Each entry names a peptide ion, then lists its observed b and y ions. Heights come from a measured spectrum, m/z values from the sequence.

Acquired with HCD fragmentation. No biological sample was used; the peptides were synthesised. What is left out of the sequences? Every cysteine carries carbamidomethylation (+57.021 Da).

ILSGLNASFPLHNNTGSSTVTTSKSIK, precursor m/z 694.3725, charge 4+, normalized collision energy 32
147.113,18 <y1>|227.175,97 <b2>|260.197,5 <y2>
314.207,13 <b3>|332.205,5 <y6²⁺>|347.229,23 <y3>
371.229,23 <b4>|382.729,18 <y7²⁺>|432.263,7 <y8²⁺>
475.324,11 <y4>|482.787,8 <y9²⁺>|484.313,5 <b5>
526.303,7 <y10²⁺>|554.620,4 <y16³⁺>|562.356,22 <y5>
569.819,4 <y11²⁺>|598.330,6 <y12²⁺>|624.666,15 <y18³⁺>
648.854,5 <y13²⁺>|663.404,35 <y6>|673.688,9 <y19³⁺>
702.699,6 <y20³⁺>|726.378,9 <y21³⁺>|762.897,9 <y15²⁺>
764.451,100 <y7>|790.415,4 <b15²⁺>|831.426,34 <y16²⁺>
850.105,10 <y25³⁺>|863.520,31 <y8>|887.968,7 <y17²⁺>
905.958,3 <b18²⁺>|936.495,93 <y18²⁺>|964.567,16 <y9>
1010.029,35 <y19²⁺>|1051.599,15 <y10>|1053.545,54 <y20²⁺>
1089.063,32 <y21²⁺>|1138.631,16 <y11>|1146.085,29 <y22²⁺>
1195.653,18 <y12>|1296.701,6 <y13>|1410.743,4 <y14>
1524.786,7 <y15>|1661.845,3 <y16>

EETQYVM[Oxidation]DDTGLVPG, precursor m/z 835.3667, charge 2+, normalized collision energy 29
173.092,100 <y2>|272.160,6 <y3>|488.199,2 <b4>
750.330,5 <b6>|897.366,2 <b7>|1127.420,1 <b9>
1228.467,1 <b10>|1285.489,6 <b11>|1398.573,4 <b12>
1497.641,3 <b13>

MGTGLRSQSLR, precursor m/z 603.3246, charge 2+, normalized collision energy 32
175.119,100 <y1>|189.069,19 <b2>|288.203,10 <y2>
290.117,10 <b3>|347.138,2 <b4>|373.717,3 <y6²⁺>
375.235,8 <y3>|416.211,2 <b8²⁺>|458.770,6 <y8²⁺>
459.727,3 <b9²⁺>|503.294,8 <y4>|509.294,5 <y9²⁺>
537.804,7 <y10²⁺>|590.326,36 <y5>|616.324,13 <b6>
703.356,5 <b7>|831.414,9 <b8>|918.446,18 <b9>
1031.530,39 <b10>

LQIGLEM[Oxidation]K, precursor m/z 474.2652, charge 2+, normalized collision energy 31
147.113,8 <y1>|242.150,100 <b2>|294.148,25 <y2>
297.152,2 <y5²⁺>|353.694,2 <y6²⁺>|355.234,3 <b3>
412.255,1 <b4>|417.723,2 <y7²⁺>|423.191,11 <y3>
536.275,7 <y4>|593.296,57 <y5>|706.380,91 <y6>
834.439,6 <y7>

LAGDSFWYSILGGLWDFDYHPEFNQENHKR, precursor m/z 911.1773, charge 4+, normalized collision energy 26
175.119,12 <y1>|185.128,18 <b2>|242.150,4 <b3>
357.177,10 <b4>|444.209,5 <b5>|554.316,3 <y4>
591.277,13 <b6>|620.952,3 <y14³⁺>|649.815,18 <y10²⁺>
659.294,3 <y15³⁺>|683.358,2 <y5>|718.345,11 <y11²⁺>
721.321,31 <y16³⁺>|759.015,7 <y17³⁺>|777.357,15 <b7>
778.023,16 <y18³⁺>|797.030,22 <y19³⁺>|799.877,22 <y12²⁺>
811.417,3 <y6>|834.724,27 <y20³⁺>|857.390,13 <y13²⁺>
872.419,12 <y21³⁺>|901.430,10 <y22³⁺>|930.924,31 <y14²⁺>
940.420,10 <b8>|955.784,13 <y23³⁺>|988.438,57 <y15²⁺>
1017.811,9 <y24³⁺>|1027.452,16 <b9>|1081.477,76 <y16²⁺>
1138.019,13 <y17²⁺>|1140.536,18 <b10>|1153.194,4 <y28³⁺>
1166.530,25 <y18²⁺>|1195.041,100 <y19²⁺>|1251.583,35 <y20²⁺>
1253.620,6 <b11>|1298.624,12 <y10>|1308.125,4 <y21²⁺>
1351.641,9 <y22²⁺>|1367.663,11 <b13>|1480.747,4 <b14>

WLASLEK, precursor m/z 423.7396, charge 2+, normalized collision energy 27
147.113,12 <y1>|276.155,12 <y2>|300.171,10 <b2>
371.208,1 <b3>|389.239,6 <y3>|476.271,19 <y4>
547.309,100 <y5>|571.324,1 <b5>|660.393,71 <y6>

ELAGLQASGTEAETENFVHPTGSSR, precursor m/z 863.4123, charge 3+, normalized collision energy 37
175.119,5 <y1>|243.134,14 <b2>|262.151,2 <y2>
302.656,1 <y6²⁺>|314.171,3 <b3>|349.183,2 <y3>
371.186,12 <y7²⁺>|371.193,12 <b4>|406.204,7 <y4>
484.277,3 <b5>|494.254,1 <y9²⁺>|507.252,7 <y5>
551.275,2 <y10²⁺>|604.305,100 <y6>|612.335,1 <b6>
615.797,1 <y11²⁺>|666.321,3 <y12²⁺>|683.372,1 <b7>
730.842,2 <y13²⁺>|741.364,44 <y7>|766.360,3 <y14²⁺>
830.882,1 <y15²⁺>|840.432,13 <y8>|881.406,1 <y16²⁺>
909.916,1 <y17²⁺>|953.432,2 <y18²⁺>|987.501,6 <y9>
988.951,1 <y19²⁺>|1052.980,1 <y20²⁺>|1101.544,9 <y10>
1230.586,5 <y11>|1257.596,1 <b13>|1331.634,9 <y12>
1460.676,5 <y13>|1531.714,4 <y14>|1660.756,1 <y15>
1818.825,1 <y17>|1905.857,1 <y18>